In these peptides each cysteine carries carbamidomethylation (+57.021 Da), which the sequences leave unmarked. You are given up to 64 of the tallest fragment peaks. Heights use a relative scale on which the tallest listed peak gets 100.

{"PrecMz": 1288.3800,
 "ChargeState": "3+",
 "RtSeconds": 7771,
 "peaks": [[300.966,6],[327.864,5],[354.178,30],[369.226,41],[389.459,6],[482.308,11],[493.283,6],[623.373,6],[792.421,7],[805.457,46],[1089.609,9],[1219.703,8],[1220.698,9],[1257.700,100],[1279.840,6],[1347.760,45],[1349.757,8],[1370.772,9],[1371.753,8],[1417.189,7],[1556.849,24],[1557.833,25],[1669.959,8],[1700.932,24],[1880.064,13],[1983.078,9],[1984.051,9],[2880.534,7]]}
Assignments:
369.226  y3 +PPR
482.308  y4 +L
805.457  y7 +PPE
1089.609  y11
1257.700  y13 +PA
1370.772  y14 +L
1556.849  y16 +GE
1880.064  y19 +PLL
1219.703  b13
1347.760  b14 +Q
1700.932  b18
1983.078  b21 +PAN
354.178  internal QPGA
623.373  internal PLLGEL
1220.698  b13 13C
Best match: KPGILGDSPLGALQPGAQPANPLLGELPAGGGLPPELPPR at M+1 [fairly confident]
Explained intensity: 78%
Protein: Ribonucleoprotein PTB-binding 1 (RAVER1, Q8IY67)
Position in protein: 392-431
Organism: Homo sapiens
Residues whose order the peaks leave open: K1-L13, P15-Q18, P19-N21, P22-L24, G25-E26, P28-A29, G30-L33, P34-E36, P38-R40

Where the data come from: Organism(s): Homo sapiens. Sample conditions: material: cord blood-derived erythroid cells; fraction: SCX fraction 4; method: Q Exactive, label-free. Protease used: trypsin. Fragmentation mode: HCD.